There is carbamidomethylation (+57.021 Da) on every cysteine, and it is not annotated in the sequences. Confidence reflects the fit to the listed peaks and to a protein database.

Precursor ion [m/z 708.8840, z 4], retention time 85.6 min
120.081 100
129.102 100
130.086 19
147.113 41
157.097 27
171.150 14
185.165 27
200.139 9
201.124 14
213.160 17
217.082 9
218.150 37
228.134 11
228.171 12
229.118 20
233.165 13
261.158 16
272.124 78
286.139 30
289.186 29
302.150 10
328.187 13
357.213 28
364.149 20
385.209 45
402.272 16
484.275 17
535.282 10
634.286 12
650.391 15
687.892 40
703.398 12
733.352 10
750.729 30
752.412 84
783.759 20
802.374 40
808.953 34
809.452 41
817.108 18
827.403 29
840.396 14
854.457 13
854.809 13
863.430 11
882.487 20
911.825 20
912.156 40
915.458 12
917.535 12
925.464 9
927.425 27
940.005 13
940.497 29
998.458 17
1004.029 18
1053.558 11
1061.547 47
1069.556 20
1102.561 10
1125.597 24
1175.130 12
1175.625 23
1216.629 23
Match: VGDLVVKDQDFIEATREPGITFLAAK [secure]
Modifications: none
Intensity explained: 78%
Backbone bonds with an ion: 19 of 25
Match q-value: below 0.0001
Source protein: Aspartic proteinase (LOC101258673, A0A3Q7HDP5)
Position in protein: 163-188
Measured neutral mass: 2831.507 Da
Stretches of unproven order: A14-E17, P18-I20, T21-F22
Peak assignments:
y1+: 147.113
y2+: 218.150
y3+: 289.186
y4+: 402.272
y6+: 650.391
y9+: 917.535
y13++: 687.892
y14++: 752.412
y15++: 808.953
y16++: 882.487
y17++: 940.005
y18++: 1004.029
y19++: 1061.547
y20++: 1125.597
y20+++: 750.729
y21++: 1175.130
y21+++: 783.759
y25+++: 911.825
b2+: 157.097
b3+: 272.124
b4+: 385.209
b5+: 484.275
b10+: 1069.556
b10++: 535.282
b11+: 1216.629
y1-NH3+: 130.086
y2-H2O+: 200.139
y2-NH3+: 201.124
b8-NH3+: 809.452
a2+: 129.102
a4+: 357.213
int(LV-CO): 185.165
int(LV): 213.160
int(VK): 228.171
int(DL): 229.118
int(FI-CO): 233.165
int(FI): 261.158
int(GDL): 286.139
int(DLV): 328.187
immonium F: 120.081
y25+++ isotope: 912.156
y21++ isotope: 1175.625

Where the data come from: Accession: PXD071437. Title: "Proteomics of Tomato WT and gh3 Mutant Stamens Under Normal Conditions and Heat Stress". The biological source of the sample is Solanum lycopersicum. Sample details: strain: Micro-Tom; material: stamens from 10 mm floral buds. Digestion enzyme: trypsin. The instrument was Q Exactive.